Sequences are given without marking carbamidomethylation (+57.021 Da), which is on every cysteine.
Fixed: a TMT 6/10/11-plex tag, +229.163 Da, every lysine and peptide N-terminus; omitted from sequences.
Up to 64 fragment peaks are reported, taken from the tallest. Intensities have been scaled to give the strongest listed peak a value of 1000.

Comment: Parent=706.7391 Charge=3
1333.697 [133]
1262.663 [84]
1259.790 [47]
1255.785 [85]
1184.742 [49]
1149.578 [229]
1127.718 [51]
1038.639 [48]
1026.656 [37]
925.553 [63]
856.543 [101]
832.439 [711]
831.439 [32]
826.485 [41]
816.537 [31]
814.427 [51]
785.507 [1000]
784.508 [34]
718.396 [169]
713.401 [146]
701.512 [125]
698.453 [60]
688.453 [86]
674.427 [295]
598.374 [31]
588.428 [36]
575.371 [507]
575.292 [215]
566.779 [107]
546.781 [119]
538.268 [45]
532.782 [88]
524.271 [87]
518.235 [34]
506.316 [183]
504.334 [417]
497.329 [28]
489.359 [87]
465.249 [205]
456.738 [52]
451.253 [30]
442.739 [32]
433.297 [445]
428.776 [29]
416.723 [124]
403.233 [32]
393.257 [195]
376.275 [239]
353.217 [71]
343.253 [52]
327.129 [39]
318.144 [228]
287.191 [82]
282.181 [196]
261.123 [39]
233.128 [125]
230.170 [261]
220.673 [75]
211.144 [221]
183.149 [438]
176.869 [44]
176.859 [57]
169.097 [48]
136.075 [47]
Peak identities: 376.275: y1, 433.297: y2, 504.334: y3, 575.371: y4, 688.453: y5, 785.507: y6, 393.257: y6++, 856.543: y7, 428.776: y7++, 1026.656: y9, 343.253: b1, 506.316: b2, 718.396: b4, 832.439: b5, 1149.578: b8, 1262.663: b9, 1333.697: b10, 814.427: b5-H2O, 169.097: internal AP, 183.149: internal PI-CO, 211.144: internal PI, 233.128: internal YP-CO, 261.123: internal YP, 282.181: internal LAP, 318.144: internal PYG, 327.129: internal PDN, 353.217: internal APIA, 136.075: Imm-Y, 230.170: cleaved tag
Top candidate: IYPDNPYGLAPIAAGK
Confidence: firm
Modifications: only the fixed ones | Formula: C94[13C]8H158N20[15N]2O26 | Monoisotopic mass: 2117.1927 Da | Precursor error: +1.3 ppm | Bond coverage: 13 of 15 | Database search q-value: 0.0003 | Measured neutral mass: 2117.195 Da | Termini: one end was not made by the enzyme | Residues the ladder does not order: P3-D4, P6-Y7

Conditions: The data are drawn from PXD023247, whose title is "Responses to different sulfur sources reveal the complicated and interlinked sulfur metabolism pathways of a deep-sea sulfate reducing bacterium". Source organism: Oceanidesulfovibrio marinus. The sample: run type: fraction series; strain: CS1; material: cells. Digested with trypsin. Peptides were fragmented with HCD and the spectra were recorded on Q Exactive Plus.